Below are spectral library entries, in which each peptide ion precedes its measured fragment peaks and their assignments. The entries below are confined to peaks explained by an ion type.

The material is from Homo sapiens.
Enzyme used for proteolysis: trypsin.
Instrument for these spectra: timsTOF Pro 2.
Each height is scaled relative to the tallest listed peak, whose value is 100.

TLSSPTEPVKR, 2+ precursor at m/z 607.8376
{284.160, 6} b3-H2O,{499.331, 15} y4,{500.777, 5} y9²⁺,{628.375, 7} y5,{716.357, 6} b7,{729.426, 13} y6,{809.436, 7} y7-NH3,{826.471, 100} y7
{913.506, 53} y8,{1000.534, 93} y9
Confidence in the match: near certain